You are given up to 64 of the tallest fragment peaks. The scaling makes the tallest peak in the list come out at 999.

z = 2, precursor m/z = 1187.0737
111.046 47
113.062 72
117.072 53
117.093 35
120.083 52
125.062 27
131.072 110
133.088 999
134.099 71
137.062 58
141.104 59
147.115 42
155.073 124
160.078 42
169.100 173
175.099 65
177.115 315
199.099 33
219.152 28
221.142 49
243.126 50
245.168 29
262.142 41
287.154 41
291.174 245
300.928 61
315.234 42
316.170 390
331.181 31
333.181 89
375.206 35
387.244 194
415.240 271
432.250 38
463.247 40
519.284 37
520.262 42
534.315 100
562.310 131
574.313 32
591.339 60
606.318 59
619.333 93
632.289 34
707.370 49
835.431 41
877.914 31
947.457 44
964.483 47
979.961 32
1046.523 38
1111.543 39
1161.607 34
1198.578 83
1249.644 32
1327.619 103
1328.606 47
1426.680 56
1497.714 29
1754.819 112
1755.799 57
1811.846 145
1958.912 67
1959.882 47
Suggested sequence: PAFVFGPC[Carbamidomethyl]AVESFEQTSSVADK
ID confidence: secure, 99%
PTMs: carbamidomethylation on C8 | Chemical formula: C106H157N25O35S | Share of listed intensity explained: 48% | Bond coverage: 19 of 21 | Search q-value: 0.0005 | Protein match: 3-deoxy-D-arabino-heptulosonate 7-phosphate synthase chorismate mutase-isozyme 3 (aroX, A0A1D2KA86) | Position in protein: 119-140
Fragment matches: immonium F at 120.083, a2 at 141.104, y1 at 147.115, b2 at 169.100, y2 at 262.142, b3 at 316.170, y3 at 333.181, a4 at 387.244, b4 at 415.240, y4 at 432.250, y5 at 519.284, a5 at 534.315, b5 at 562.310, a6 at 591.339, y6 at 606.318, b6 at 619.333, y7 at 707.370, y8 at 835.431, y16^2 at 877.914, b9 at 947.457, y9 at 964.483, y18^2 at 979.961, b10 at 1046.523, y10 at 1111.543, y11 at 1198.578, y12 at 1327.619, y13 at 1426.680, y14 at 1497.714, y16 at 1754.819, y17 at 1811.846, y18 at 1958.912

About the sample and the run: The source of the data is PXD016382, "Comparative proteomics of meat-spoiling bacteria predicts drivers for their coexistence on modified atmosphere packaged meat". Sample details: material: bacterial cells; medium: meat simulation medium; time: exponential growth phase. Cleavage enzyme: trypsin. Fragmentation: HCD; instrument: Q Exactive HF-X.